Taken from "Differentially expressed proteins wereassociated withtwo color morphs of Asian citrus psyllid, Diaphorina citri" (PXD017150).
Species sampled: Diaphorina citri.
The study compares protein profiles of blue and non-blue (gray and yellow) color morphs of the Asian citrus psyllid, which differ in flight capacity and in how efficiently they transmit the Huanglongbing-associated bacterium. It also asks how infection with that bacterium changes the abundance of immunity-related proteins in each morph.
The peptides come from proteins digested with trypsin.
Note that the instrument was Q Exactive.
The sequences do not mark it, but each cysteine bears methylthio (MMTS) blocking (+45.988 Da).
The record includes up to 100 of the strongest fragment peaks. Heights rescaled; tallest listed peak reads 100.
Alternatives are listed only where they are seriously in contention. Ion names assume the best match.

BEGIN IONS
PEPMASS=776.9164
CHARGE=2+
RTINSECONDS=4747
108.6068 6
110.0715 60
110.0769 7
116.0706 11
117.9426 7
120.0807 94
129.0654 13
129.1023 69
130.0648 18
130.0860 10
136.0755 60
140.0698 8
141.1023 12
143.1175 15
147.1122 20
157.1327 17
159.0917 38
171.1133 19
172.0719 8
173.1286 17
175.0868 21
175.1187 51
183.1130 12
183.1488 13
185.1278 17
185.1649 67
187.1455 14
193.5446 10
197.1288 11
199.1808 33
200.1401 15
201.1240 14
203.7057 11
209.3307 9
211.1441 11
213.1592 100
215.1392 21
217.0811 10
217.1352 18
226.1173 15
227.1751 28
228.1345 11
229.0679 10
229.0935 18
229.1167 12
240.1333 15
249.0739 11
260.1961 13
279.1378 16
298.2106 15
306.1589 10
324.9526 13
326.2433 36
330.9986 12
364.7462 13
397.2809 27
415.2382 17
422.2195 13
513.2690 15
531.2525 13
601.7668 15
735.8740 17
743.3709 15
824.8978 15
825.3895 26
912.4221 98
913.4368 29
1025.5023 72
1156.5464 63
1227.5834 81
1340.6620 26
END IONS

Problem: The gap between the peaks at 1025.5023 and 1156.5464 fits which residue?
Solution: The gap comes to 131.0441. The residue that fits is methionine (M), residue mass 131.0405.

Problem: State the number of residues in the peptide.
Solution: 13 residues.

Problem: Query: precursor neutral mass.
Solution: Evaluating 2 × (m/z − 1.00728) gives 1551.818 Da.

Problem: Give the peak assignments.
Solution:
175.12 y1
825.39 y6
912.42 y7
1025.50 y8
1156.55 y9
1227.58 y10
1340.66 y11
213.16 b2
326.24 b3
397.28 b4
185.16 a2
157.13 int LA-CO
173.13 int IS-CO
183.11 int IS-H2O
185.13 int LA
199.18 int LL-CO
201.12 int IS
227.18 int LL
298.21 int LLA
136.08 imm Y

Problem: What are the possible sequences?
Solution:
#1 VLLAMISNMLYER (confidence 99%)

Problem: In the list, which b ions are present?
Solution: b2, b3 and b4.

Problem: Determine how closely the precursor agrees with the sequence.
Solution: The theoretical value, m/z 776.9149, yields a relative error of +1.9 ppm.